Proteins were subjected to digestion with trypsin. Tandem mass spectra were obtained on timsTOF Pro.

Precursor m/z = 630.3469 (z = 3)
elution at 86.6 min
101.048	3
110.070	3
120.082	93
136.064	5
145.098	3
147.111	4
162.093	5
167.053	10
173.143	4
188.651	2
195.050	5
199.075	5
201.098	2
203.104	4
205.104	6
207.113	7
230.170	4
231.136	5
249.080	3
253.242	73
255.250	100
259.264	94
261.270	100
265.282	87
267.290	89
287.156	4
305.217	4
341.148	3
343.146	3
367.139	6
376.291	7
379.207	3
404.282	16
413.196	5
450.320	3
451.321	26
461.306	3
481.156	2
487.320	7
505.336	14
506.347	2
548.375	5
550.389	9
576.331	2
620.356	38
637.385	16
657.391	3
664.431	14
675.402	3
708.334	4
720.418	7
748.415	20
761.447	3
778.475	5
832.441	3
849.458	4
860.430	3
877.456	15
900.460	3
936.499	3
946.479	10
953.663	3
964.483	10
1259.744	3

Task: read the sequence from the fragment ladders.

Precursor m/z 630.3469, charge 3+, neutral mass 1888.019 Da.

y-ion ladder, read starting at the C-terminus, from H2O plus a proton (19.018):
y1 451.321: +432.303 = K(+304.21)
y2 550.389: +99.068 = V
y3 664.431: +114.042 = N
y4 778.475: +114.044 = N
Delta mass, final y ion to intact peptide (MH+): 1110.55 = unidentified residues

From the N-terminus, the b series, with one proton (1.007) as its origin:
b1 404.282: +403.275 = V with the terminal +304.21
b2 505.336: +101.054 = T
b3 620.356: +115.020 = D
b4 748.415: +128.059 = Q
b5 877.456: +129.041 = E
b6 964.483: +87.027 = S

The complement of y 778.475 lies 147.08 from b 964.483: F

The spectrum is assigned to (tmtpro)-VTDQESFNNVK(tmtpro), calculated mass 1888.019 Da.

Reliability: very strong
Peak assignments: 120.082 = Imm-F; 376.291 = a1; 404.282 = b1; 451.321 = y1; 487.320 = b2-18; 505.336 = b2; 550.389 = y2; 620.356 = b3; 664.431 = y3; 720.418 = a4; 748.415 = b4; 761.447 = y4-17; 778.475 = y4; 849.458 = a5; 860.430 = b5-17; 877.456 = b5; 936.499 = a6; 946.479 = b6-18; 964.483 = b6